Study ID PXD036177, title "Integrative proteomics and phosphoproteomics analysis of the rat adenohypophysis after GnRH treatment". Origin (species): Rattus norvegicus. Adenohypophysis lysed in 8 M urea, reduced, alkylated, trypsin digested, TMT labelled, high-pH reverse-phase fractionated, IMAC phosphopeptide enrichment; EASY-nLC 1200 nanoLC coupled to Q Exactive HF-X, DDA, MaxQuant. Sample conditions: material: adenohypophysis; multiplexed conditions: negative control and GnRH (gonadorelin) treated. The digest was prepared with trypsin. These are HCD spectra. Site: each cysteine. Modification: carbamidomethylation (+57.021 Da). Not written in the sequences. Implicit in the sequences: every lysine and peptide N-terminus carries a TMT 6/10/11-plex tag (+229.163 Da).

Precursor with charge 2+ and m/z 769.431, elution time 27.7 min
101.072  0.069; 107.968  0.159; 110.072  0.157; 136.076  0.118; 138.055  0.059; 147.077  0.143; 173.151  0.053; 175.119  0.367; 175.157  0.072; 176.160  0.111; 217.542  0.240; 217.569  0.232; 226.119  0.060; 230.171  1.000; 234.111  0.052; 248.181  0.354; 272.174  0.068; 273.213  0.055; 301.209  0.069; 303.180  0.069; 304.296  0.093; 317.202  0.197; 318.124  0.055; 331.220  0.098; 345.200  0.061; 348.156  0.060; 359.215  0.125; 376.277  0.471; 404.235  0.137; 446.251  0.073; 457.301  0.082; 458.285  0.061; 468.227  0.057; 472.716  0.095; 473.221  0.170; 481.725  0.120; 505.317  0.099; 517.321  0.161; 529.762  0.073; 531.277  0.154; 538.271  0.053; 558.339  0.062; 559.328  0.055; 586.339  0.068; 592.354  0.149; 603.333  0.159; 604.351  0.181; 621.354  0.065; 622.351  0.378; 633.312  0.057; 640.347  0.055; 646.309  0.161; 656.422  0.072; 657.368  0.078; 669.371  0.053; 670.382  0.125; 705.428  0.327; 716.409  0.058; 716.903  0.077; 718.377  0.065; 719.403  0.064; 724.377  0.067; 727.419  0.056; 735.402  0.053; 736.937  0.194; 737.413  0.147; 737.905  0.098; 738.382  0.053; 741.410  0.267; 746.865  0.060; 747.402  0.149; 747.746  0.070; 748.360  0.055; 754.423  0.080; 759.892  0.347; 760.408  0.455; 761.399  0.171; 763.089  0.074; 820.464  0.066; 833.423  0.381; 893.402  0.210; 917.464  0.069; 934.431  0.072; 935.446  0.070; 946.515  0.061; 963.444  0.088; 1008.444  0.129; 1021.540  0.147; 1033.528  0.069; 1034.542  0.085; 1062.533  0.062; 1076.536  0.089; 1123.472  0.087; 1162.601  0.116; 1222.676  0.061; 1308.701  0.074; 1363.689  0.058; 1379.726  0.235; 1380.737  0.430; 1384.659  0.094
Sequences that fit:
1. SSLSNDISEK [99%]
Modifications: only the fixed ones
Elemental formula: C59[13C]8H114N14[15N]2O24
Intensity explained: 27%
Protein match: Uveal autoantigen with coiled-coil domains and ankyrin repeats (Uaca, A6J551)
Protein positions: 639-648
Species: Rattus norvegicus
Neutral mass: 1536.847 Da
Fragment matches: 230.171: intact tag; 317.202: b1; 376.277: y1; 404.235: b2; 505.317: y2; 517.321: b3; 586.339: b4-H2O; 592.354: y3; 604.351: b4; 705.428: y4; 820.464: y5; 833.423: b6; 917.464: y6-NH3; 946.515: b7; 1021.540: y7; 1033.528: b8; 1162.601: b9